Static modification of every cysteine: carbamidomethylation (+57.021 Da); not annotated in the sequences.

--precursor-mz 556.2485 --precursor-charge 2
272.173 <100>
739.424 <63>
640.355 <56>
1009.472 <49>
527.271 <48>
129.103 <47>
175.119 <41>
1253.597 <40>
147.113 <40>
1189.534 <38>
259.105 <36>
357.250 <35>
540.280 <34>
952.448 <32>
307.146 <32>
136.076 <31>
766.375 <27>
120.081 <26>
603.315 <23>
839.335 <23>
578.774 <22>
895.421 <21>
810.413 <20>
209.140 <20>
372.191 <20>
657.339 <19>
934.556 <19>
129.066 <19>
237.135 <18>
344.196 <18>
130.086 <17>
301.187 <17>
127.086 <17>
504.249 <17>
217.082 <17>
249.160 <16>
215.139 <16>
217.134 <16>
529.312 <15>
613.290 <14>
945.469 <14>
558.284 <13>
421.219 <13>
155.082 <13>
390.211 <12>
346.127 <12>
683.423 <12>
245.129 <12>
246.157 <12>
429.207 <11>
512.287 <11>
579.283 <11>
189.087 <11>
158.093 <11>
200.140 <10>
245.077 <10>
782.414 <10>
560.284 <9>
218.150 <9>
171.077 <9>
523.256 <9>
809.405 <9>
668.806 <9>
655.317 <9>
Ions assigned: 175.12 y1, 246.16 y2, 504.25 y4, 603.32 y5, 766.38 y6, 895.42 y7, 217.08 b2, 346.13 b3, 158.09 y1-NH3, 189.09 a2, 136.08 Imm-Y
Peptide candidates: {"TDEYVEEAR": "99%"}
Mods: none; Elemental formula: C46H70N12O20; Calculated mass: 1110.4829 Da; Mass error: -0.4 ppm; Share of listed intensity explained: 15%; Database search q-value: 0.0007

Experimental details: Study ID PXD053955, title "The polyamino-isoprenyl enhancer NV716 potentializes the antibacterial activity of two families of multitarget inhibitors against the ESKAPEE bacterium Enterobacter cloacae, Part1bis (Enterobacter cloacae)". Biological source: Enterobacter cloacae. Sample conditions: strain: ATCC 23355; material: cell lysate; extract: streptavidin enrichment of click-labelled proteins. Protein cleavage by trypsin. Spectra from Q Exactive Plus. Fragments with a clear isotope pattern were recalculated as singly charged ions.